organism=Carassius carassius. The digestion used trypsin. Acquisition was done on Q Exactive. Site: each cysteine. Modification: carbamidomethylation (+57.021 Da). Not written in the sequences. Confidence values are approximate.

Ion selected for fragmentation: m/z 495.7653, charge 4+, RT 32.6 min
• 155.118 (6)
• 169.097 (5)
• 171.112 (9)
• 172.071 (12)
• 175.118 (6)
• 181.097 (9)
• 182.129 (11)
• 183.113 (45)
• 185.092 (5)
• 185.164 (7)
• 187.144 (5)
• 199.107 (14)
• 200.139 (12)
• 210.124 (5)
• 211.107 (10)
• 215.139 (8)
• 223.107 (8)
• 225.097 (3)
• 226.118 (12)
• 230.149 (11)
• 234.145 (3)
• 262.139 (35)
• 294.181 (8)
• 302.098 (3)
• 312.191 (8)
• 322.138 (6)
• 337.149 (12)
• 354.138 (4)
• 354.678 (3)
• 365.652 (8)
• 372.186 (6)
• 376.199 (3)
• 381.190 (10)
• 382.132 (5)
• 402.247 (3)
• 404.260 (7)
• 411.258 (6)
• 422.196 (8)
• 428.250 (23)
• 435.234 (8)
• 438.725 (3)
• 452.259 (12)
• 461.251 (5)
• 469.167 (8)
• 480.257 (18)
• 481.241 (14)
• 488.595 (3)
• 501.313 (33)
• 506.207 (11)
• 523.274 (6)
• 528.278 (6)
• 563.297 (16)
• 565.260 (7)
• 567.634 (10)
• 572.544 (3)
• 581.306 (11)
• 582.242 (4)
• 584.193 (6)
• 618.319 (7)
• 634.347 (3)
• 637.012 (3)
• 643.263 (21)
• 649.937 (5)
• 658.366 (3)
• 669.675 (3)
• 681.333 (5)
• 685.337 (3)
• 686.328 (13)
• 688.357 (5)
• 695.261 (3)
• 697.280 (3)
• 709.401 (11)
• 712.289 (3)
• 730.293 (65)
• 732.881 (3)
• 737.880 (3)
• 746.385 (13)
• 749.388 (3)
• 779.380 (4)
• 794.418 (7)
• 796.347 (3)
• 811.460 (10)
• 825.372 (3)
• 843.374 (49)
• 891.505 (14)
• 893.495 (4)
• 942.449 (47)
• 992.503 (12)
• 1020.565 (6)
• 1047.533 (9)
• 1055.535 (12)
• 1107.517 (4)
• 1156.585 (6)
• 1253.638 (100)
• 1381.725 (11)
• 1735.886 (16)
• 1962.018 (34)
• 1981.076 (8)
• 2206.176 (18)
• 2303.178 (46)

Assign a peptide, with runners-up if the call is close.
QVGNVTKPTIVISHEDDK
How sure: high, 99%
Runners-up: none

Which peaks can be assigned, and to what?
262.139 (y2) | 506.207 (y4) | 643.263 (y5) | 322.138 (y5++) | 730.293 (y6) | 365.652 (y6++) | 843.374 (y7) | 422.196 (y7++) | 942.449 (y8) | 1055.535 (y9) | 528.278 (y9++) | 1156.585 (y10) | 1253.638 (y11) | 1381.725 (y12) | 461.251 (y12+++) | 712.289 (y6-H2O) | 825.372 (y7-H2O) | 618.319 (y11-H2O++) | 732.881 (y13-H2O++) | 1735.886 (y16-NH3) | 210.124 (b2-H2O) | 211.107 (b2-NH3) | 381.190 (b4-H2O) | 480.257 (b5-H2O) | 481.241 (b5-NH3) | 581.306 (b6-H2O) | 709.401 (b7-H2O) | 1020.565 (b10-H2O) | 200.139 (a2) | 171.112 (PT-CO internal) | 172.071 (GN internal) | 181.097 (PT-H2O internal) | 187.144 (TI-CO internal) | 199.107 (PT internal) | 215.139 (TI internal) | 225.097 (SH internal) | 230.149 (TK internal) | 294.181 (PTI-H2O internal) | 312.191 (PTI internal) | 354.138 (SHE internal) | 372.186 (GNVT internal) | 382.132 (HED internal) | 411.258 (PTIV internal) | 428.250 (TKPT internal) | 469.167 (SHED internal)

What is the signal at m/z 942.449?
Ion: y8. m/z: 942.449. Corresponds to the last 8 residues (VISHEDDK), charge 1+.

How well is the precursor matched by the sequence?
Calculated m/z: 495.7654; error: -0.1 ppm.

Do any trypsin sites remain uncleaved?
No site was missed.